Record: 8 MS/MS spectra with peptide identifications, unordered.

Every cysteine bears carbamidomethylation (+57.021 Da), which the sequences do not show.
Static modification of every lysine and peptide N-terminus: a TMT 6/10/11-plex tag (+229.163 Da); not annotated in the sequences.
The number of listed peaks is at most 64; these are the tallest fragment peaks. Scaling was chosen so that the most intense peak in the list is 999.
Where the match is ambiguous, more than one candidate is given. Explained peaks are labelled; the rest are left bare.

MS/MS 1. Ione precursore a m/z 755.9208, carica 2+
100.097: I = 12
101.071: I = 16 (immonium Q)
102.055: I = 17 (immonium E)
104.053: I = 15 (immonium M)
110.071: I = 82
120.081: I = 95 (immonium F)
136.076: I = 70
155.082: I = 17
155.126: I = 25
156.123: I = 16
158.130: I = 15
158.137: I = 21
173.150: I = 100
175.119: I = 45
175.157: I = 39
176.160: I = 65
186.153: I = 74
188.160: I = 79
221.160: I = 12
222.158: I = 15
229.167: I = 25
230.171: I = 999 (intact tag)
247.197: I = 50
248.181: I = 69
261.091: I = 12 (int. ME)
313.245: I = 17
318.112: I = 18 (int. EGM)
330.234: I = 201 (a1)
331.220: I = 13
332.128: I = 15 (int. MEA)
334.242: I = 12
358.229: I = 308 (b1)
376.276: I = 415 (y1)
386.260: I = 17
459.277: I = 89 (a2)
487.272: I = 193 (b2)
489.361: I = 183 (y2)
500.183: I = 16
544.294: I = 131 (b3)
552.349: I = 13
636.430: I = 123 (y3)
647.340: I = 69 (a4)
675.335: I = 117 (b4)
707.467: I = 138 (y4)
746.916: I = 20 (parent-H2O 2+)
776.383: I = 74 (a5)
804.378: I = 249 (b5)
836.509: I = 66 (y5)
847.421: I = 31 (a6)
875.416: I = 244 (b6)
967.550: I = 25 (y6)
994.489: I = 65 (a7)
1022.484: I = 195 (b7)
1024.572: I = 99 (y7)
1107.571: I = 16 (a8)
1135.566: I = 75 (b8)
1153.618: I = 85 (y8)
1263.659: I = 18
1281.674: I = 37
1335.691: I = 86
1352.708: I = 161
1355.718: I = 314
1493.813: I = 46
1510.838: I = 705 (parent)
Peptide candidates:
1) QEGMEAFLK 99%

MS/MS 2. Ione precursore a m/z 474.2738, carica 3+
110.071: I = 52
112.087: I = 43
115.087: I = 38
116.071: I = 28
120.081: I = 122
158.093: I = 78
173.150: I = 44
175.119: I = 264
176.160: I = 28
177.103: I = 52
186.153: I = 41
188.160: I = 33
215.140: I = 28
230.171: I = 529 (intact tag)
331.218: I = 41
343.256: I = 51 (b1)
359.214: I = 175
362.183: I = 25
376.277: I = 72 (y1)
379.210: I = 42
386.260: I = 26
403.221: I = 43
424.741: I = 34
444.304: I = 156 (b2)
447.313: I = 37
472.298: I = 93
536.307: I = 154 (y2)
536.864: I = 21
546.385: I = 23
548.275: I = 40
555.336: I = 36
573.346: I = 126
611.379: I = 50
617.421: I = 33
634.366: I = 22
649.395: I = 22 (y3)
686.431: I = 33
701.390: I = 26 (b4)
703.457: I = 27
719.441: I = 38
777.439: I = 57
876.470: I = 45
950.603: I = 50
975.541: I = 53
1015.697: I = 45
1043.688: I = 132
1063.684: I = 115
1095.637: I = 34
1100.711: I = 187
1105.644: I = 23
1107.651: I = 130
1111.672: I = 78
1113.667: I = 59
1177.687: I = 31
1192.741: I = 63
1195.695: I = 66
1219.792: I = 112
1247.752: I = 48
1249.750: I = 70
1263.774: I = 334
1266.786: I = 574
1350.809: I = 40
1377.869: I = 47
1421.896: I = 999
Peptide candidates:
1) ITPCALCK 90%

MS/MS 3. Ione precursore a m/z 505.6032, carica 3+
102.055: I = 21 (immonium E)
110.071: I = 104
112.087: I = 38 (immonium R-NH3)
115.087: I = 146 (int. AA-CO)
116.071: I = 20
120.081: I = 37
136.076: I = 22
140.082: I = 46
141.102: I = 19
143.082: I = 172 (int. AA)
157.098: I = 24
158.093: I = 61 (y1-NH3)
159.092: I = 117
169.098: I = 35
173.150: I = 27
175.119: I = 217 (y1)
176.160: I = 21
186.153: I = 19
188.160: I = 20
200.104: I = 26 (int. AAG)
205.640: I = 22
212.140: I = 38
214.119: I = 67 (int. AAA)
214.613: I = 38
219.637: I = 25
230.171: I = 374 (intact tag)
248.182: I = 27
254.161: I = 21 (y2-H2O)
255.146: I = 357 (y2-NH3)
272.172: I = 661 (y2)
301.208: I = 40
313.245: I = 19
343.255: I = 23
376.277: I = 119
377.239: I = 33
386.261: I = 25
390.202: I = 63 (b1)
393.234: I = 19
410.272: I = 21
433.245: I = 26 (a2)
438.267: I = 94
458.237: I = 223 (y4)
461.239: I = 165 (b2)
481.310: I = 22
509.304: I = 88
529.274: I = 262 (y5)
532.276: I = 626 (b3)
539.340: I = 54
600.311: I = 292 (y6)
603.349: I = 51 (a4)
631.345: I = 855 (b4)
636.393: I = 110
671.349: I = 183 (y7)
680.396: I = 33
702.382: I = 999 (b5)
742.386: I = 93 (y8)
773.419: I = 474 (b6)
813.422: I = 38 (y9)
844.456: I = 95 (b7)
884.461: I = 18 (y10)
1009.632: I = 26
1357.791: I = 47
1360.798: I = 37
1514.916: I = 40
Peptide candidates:
1) CAAVAAAAAAGEPR 99%

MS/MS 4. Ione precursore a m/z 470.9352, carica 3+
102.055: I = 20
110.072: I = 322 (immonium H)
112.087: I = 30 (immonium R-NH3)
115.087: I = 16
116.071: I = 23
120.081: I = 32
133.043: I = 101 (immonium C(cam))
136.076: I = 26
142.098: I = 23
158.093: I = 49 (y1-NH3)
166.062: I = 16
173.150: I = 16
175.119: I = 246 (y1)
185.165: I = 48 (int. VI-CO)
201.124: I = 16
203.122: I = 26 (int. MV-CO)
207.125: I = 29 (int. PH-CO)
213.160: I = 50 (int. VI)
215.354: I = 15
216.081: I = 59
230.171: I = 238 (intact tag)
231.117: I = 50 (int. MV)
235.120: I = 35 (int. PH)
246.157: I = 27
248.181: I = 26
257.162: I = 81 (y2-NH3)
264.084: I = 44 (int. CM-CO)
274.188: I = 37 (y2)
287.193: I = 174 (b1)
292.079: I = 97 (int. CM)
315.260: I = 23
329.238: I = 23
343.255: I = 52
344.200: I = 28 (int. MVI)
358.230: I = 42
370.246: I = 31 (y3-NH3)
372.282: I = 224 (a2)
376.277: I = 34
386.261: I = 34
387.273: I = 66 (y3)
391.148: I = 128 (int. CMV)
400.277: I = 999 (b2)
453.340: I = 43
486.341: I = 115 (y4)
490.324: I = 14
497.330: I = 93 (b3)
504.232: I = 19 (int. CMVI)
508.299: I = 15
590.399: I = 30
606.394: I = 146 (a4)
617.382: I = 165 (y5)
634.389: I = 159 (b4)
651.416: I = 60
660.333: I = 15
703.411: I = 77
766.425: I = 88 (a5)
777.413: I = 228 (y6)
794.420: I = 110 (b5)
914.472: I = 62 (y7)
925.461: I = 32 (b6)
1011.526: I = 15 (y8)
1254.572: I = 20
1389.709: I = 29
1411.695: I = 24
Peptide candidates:
1) GLPHCMVIVR 99%

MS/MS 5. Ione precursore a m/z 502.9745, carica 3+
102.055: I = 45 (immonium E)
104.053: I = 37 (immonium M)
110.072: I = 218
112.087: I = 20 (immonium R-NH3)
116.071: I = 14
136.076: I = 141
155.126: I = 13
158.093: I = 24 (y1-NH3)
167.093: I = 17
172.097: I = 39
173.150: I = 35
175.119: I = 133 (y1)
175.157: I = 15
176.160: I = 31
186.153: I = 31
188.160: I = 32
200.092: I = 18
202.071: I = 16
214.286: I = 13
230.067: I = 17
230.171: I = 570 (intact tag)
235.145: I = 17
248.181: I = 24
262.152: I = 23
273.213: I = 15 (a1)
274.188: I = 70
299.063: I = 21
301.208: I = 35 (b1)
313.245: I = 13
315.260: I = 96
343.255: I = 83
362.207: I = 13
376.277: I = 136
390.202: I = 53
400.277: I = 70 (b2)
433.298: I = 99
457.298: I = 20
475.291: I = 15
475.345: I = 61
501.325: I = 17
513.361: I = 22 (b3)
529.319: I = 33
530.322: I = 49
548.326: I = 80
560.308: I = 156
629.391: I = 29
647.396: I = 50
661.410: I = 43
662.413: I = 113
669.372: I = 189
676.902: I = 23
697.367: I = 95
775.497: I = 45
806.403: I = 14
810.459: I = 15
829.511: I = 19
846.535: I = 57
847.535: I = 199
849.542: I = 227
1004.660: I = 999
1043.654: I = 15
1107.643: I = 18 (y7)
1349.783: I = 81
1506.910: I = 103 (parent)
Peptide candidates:
1) AVITTMKER 90%

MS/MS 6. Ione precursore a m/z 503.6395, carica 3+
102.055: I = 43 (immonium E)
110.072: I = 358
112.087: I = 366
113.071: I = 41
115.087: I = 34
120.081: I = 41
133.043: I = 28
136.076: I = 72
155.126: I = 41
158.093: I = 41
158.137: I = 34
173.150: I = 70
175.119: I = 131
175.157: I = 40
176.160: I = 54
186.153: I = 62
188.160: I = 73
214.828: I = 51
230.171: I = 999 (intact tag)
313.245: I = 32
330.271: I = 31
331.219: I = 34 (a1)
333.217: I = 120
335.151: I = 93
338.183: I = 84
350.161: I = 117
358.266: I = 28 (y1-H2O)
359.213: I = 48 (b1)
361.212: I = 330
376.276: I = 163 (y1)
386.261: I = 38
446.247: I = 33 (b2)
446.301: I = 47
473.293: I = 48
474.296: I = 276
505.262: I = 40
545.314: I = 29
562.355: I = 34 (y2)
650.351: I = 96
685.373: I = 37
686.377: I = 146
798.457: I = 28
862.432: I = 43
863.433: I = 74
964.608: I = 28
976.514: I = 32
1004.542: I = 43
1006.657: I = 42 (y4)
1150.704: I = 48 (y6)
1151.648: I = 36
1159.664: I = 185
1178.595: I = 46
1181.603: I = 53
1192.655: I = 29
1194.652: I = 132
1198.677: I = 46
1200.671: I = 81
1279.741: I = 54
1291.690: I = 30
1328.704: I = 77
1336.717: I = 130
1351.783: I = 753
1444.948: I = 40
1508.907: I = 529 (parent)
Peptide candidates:
1) ESGSKWK 90%

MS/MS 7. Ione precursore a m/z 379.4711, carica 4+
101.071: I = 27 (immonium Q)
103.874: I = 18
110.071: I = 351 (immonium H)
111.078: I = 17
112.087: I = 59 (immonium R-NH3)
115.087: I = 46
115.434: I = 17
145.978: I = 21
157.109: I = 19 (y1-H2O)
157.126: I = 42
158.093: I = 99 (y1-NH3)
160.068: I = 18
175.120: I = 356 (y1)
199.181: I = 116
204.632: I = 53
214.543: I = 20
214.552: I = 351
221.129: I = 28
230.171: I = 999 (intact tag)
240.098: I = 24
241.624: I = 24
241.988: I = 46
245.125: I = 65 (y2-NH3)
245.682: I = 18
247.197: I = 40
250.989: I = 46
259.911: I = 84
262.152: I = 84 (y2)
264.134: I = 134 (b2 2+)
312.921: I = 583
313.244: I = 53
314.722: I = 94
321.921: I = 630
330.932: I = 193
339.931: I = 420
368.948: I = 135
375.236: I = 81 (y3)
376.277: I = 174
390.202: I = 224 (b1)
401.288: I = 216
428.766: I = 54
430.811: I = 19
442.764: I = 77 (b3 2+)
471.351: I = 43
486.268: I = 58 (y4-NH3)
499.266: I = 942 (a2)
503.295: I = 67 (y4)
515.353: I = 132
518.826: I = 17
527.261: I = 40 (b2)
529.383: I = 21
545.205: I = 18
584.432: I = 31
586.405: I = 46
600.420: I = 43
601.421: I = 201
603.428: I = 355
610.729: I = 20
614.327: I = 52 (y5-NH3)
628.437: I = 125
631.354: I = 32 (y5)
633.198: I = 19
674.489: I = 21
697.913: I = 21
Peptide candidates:
1) CHKQQLSR 99%

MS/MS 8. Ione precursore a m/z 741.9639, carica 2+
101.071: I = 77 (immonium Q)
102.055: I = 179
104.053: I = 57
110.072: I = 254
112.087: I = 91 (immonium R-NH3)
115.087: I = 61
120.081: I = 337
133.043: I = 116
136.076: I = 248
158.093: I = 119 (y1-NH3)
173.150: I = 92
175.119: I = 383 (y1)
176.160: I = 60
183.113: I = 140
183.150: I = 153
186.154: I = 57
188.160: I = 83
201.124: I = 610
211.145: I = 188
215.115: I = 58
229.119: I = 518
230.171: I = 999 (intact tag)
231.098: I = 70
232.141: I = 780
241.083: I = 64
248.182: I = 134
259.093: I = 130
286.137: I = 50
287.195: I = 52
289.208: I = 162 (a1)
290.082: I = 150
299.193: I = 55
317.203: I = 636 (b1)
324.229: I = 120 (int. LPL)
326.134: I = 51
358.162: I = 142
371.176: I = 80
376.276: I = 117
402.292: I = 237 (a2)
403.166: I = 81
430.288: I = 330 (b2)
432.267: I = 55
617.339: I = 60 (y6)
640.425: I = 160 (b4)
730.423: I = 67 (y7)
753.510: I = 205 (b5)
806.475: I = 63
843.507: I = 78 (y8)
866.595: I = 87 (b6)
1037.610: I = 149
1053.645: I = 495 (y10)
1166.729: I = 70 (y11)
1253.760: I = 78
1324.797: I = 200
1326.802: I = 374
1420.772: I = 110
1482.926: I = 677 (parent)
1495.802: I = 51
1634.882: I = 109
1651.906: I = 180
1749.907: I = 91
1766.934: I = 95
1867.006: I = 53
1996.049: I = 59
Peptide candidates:
1) SLPLLLSQAGVR 98%

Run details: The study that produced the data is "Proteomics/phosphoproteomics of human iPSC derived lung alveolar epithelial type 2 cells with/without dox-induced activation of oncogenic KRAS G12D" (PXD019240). The sample is from Homo sapiens. The protease here was trypsin. Spectra were acquired on Q Exactive HF-X. Note that fragments of known charge are reported as if singly charged.